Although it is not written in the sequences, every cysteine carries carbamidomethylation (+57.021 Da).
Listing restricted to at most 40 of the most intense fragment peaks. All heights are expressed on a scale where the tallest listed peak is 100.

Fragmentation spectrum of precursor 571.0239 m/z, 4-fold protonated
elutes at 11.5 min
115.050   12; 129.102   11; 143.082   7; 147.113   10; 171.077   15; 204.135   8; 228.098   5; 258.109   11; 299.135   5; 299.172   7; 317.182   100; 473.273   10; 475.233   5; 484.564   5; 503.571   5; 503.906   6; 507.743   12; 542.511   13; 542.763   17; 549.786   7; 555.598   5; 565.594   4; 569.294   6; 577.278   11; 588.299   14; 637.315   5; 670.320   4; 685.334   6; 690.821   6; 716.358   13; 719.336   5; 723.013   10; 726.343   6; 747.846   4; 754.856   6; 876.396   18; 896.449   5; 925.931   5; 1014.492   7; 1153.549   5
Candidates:
  GGP[+15.9949]GSP[+15.9949]GPKGEKGEP[+15.9949]GGAGADGVP[+15.9949]GK 65%
  something unlisted 35%
Peak identities: 115.050 -> b2, 129.102 -> y1-H2O, 143.082 -> int GP[+15.9949]-CO, 147.113 -> y1, 171.077 -> int GP[+15.9949], 204.135 -> y2, 228.098 -> b3, 258.109 -> int P[+15.9949]GS, 299.135 -> int P[+15.9949]GGA, 299.172 -> y3-H2O, 317.182 -> y3, 473.273 -> y5, 507.743 -> y12 2+, 542.511 -> y24 4+, 542.763 -> y24 4+ isotope, 588.299 -> y6, 637.315 -> y21 3+, 685.334 -> y23 3+, 690.821 -> b15 2+, 716.358 -> y8, 719.336 -> b16 2+, 723.013 -> y24 3+, 747.846 -> b17 2+, 1014.492 -> y12

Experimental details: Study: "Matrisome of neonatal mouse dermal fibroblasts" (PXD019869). Species of origin: Mus musculus. The study compares the protein composition of extracellular matrices deposited in vitro by neonatal mouse dermal fibroblasts from wild-type, Spag17 heterozygous and Spag17 knockout mice. Cell-derived matrices were decellularized and analysed by label-free LC-MS/MS proteomics. Conditions of this sample: material: extracellular matrix deposited by neonatal dermal fibroblasts; genotype: wild type; extract: decellularized matrix, urea solubilized, deglycosylated, Lys-C/trypsin digest. Protein digestion was performed with trypsin. Instrument used: LTQ Orbitrap Velos.